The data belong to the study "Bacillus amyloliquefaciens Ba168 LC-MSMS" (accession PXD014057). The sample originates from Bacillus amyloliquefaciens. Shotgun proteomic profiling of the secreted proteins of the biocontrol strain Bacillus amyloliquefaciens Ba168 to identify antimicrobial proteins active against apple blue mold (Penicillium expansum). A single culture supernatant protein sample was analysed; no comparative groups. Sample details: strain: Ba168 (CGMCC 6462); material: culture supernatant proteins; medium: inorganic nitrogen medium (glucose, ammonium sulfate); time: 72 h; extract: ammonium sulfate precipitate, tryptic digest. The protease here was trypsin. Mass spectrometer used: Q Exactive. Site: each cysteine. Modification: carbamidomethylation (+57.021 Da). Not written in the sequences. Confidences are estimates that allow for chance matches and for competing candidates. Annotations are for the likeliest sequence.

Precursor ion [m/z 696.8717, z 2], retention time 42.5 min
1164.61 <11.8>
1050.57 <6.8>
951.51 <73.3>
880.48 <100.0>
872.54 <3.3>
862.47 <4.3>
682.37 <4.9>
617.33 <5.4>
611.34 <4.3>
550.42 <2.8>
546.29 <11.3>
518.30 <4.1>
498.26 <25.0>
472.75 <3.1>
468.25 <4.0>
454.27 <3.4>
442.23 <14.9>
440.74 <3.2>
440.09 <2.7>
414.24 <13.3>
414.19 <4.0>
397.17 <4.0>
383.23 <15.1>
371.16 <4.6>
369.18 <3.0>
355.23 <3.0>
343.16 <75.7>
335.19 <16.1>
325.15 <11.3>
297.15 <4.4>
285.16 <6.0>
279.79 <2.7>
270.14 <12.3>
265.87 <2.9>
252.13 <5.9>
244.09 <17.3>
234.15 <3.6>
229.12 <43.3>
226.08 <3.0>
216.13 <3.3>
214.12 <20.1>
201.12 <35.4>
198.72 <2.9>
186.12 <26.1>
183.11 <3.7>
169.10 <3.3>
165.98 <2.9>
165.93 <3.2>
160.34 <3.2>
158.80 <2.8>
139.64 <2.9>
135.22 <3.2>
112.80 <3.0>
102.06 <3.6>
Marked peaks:
* 880.48 = y_8
* 343.16 = b_3
* 951.51 = y_9
* 229.12 = b_2
* 201.12 = a_2
* 186.12 = internal NV-CO
* 498.26 = y_4
* 214.12 = internal NV
* 244.09 = internal EN
* 335.19 = y_3
* 383.23 = internal PTAL
* 442.23 = b_4
* 414.24 = a_4
* 270.14 = internal APT
* 1164.61 = y_11
* 546.29 = internal PTALY
* 325.15 = b_3-H2O
* 1050.57 = y_10
* 285.16 = internal NVA
* 252.13 = internal APT-H2O
* 682.37 = y_6
* 611.34 = y_5
* 862.47 = y_8-H2O
* 102.06 = imm(E)
* 234.15 = y_2
* 216.13 = y_2-H2O
* 169.10 = internal AP
* 440.74 = y_8(2+)
* 226.08 = internal EN-H2O
Best match: VENVAPTALYTSK
Match confidence: 0.99
Other contenders: n/a
Calculated mass: 1391.7296 Da; Mass error: -0.6 ppm; Backbone bonds with an ion: 9 of 12; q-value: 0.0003; Neutral mass: 1391.729 Da; Residues whose order the peaks leave open: V1-E2, P6-T7, S12-K13